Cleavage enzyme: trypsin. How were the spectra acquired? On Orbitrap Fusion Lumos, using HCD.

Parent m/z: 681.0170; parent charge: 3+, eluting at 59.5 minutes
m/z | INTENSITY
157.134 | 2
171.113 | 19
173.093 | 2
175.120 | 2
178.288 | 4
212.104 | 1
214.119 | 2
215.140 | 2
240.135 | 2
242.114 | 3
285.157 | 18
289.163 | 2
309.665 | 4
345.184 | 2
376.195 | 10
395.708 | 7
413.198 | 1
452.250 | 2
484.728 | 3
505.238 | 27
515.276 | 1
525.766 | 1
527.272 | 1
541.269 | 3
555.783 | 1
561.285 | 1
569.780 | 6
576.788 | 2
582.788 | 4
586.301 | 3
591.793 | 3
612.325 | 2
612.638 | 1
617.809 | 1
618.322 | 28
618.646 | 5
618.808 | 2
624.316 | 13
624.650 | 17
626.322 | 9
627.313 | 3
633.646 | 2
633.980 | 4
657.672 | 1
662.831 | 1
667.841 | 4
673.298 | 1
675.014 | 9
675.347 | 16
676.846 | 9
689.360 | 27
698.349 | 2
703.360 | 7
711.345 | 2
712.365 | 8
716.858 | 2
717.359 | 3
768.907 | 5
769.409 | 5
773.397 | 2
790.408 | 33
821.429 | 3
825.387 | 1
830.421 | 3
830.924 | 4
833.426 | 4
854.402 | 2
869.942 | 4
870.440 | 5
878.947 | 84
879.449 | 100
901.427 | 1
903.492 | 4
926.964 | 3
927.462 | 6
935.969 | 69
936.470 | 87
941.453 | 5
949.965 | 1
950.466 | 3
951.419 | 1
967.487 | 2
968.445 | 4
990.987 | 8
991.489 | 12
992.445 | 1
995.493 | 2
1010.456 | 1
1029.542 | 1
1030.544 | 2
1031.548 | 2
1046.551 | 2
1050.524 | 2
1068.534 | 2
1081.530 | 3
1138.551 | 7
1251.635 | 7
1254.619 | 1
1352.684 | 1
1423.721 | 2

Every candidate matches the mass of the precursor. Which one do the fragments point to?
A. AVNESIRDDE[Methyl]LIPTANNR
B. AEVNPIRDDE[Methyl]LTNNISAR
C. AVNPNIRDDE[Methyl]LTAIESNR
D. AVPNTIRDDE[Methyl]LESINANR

Result: C, AVNPNIRDDE[Methyl]LTAIESNR.

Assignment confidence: 0.90
Fragment matches: 171.11 (b2) | 173.09 (int(TA)) | 175.12 (y1) | 212.10 (int(NP)) | 214.12 (int(VN)) | 215.14 (int(LT)) | 285.16 (b3) | 289.16 (y2) | 309.67 (y5 2+) | 345.18 (y6 2+) | 376.20 (y3) | 395.71 (y7 2+) | 452.25 (y8 2+) | 505.24 (y4) | 569.78 (b10 2+) | 586.30 (y15 3+) | 617.81 (b11-NH3 2+) | 618.32 (y5) | 624.32 (y16 3+) | 624.65 (y16 3+ iso1) | 626.32 (b11 2+) | 667.84 (b12-H2O 2+) | 675.01 (parent-H2O 3+) | 675.35 (parent-NH3 3+) | 676.85 (b12 2+) | 689.36 (y6) | 703.36 (b13-H2O 2+) | 711.35 (int(PNIRDD)) | 712.37 (b13 2+) | 716.86 (y12 2+) | 717.36 (y12 2+ iso1) | 768.91 (b14 2+) | 769.41 (b14 2+ iso1) | 773.40 (y13 2+) | 790.41 (y7) | 830.42 (y14 2+) | 830.92 (y14 2+ iso1) | 833.43 (b15 2+) | 869.94 (y15-H2O 2+) | 870.44 (y15-NH3 2+) | 878.95 (y15 2+) | 879.45 (y15 2+ iso1) | 903.49 (y8) | 926.96 (y16-H2O 2+) | 927.46 (y16-NH3 2+) | 935.97 (y16 2+) | 936.47 (y16 2+ iso1) | 995.49 (b9) | 1046.55 (y9) | 1138.55 (b10) | 1251.64 (b11) | 1352.68 (b12) | 1423.72 (b13)